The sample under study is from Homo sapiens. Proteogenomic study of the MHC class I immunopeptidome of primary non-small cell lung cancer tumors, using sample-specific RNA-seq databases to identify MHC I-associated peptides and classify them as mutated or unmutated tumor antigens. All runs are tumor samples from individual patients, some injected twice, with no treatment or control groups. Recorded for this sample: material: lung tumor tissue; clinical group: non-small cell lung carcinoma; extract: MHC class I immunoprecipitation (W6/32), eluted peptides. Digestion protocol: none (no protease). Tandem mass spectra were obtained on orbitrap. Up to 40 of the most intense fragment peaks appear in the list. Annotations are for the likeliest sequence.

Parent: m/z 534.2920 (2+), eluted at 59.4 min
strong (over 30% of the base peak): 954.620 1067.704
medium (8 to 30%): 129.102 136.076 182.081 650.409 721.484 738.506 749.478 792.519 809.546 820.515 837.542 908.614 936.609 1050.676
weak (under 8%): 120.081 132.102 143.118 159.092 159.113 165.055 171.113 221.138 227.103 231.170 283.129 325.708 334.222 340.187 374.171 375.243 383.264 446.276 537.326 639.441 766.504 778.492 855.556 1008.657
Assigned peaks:
182.081	y1
283.129	y2
171.113	b2
446.276	b4
143.118	a2
120.081	imm F
136.076	imm Y
Interpretation: AVKFPEITY
Conf.: 90%
Not ruled out: none
Mods: none
Formula: C52H78N10O14
Theoretical neutral mass: 1066.5699 Da
Precursor mass error: -0.4 ppm
Intensity explained: 10%
Cleavages seen: 4 of 8
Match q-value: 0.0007
From protein: Arylsulfatase K (ARSK, Q6UWY0)
Location: 453-461
Organism: Homo sapiens
Residues whose order the peaks leave open: A1-V2, K3-F4, P5-I7